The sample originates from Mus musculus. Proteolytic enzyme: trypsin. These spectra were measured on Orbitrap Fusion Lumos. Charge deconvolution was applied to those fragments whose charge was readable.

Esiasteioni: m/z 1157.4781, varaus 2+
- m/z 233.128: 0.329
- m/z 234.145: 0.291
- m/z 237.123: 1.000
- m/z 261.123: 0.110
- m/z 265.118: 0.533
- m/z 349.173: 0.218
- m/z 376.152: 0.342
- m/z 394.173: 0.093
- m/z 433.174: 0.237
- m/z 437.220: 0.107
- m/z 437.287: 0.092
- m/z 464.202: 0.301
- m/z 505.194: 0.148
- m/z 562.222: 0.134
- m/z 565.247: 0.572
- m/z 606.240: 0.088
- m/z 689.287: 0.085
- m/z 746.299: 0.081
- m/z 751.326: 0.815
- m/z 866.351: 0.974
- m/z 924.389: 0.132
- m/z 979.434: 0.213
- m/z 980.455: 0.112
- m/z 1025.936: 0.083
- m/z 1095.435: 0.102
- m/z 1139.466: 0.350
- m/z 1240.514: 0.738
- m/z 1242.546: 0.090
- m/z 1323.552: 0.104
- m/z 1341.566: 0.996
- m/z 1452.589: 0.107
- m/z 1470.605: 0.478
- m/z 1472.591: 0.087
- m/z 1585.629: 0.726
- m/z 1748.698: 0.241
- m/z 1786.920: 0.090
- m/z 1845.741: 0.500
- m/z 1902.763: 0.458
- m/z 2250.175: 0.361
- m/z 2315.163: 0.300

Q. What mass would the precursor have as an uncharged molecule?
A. Subtract 1.00728 from the m/z and multiply the result by 2: 2312.942 Da.

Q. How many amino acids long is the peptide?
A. The peptide is 19 residues long.

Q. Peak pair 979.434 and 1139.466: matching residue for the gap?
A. For a gap of 160.032, the match is cysteine (C) with carbamidomethylation, with residue mass 160.031.

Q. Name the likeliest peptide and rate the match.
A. TYFGPYDETTC[Carbamidomethyl]IDWTDDSK
Estimated probability: 0.99

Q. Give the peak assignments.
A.
233.128 PY-CO internal
234.145 y2
237.123 a2
261.123 PY internal
265.118 b2
349.173 y3
376.152 PYD internal
394.173 b3-H2O
433.174 GPYD internal
464.202 y4
505.194 PYDE internal
565.247 y5
606.240 PYDET internal
751.326 y6
866.351 y7
979.434 y8
1139.466 y9
1240.514 y10
1323.552 y11-H2O
1341.566 y11
1452.589 y12-H2O
1470.605 y12
1585.629 y13
1748.698 y14
1845.741 y15
1902.763 y16

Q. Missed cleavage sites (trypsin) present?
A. No site was missed.